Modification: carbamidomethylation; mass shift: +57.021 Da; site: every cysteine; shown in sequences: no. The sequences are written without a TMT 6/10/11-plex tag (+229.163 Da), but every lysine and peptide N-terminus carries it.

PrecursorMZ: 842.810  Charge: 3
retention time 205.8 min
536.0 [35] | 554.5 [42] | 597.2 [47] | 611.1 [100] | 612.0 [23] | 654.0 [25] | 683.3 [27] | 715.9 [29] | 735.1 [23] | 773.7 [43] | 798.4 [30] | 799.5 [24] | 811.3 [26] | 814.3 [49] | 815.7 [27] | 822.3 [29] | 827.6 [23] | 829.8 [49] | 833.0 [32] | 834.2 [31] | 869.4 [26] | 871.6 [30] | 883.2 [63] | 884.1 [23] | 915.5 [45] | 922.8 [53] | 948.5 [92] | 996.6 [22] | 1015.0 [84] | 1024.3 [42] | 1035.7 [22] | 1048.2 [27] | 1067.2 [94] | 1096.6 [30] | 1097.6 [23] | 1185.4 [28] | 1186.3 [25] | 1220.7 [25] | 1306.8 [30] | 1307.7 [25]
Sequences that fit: {"LDKEYLPIGGLADFCK": "high, 99%"}
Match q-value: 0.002
Specificity: one end was not made by the enzyme
Residues the ladder does not order: L1-K3, E4-Y5, P7-I8, G9-L11, F14-K16
Ion assignments: 554.5 is b5 2+; 611.1 is b6 2+; 654.0 is y10 2+; 683.3 is y3; 715.9 is b8 2+; 798.4 is y4; 815.7 is b3; 829.8 is b11 2+; 869.4 is y5; 922.8 is b13 2+; 1067.2 is b15-H2O 2+; 1096.6 is y8; 1097.6 is y8 iso1; 1220.7 is b6; 1306.8 is y10; 1307.7 is y10 iso1

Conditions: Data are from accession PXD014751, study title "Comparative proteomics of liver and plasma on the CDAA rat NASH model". The sample originates from Rattus norvegicus. The sample: strain: Han Wistar (RjHan:WI); time: 12 weeks on diet; diet: CDAA and CSAA animals mixed in one TMT plex. The proteins had been digested by trypsin. Acquisition: CID on Orbitrap Fusion Lumos. MS2 resolution: low (0.5 m/z tolerance).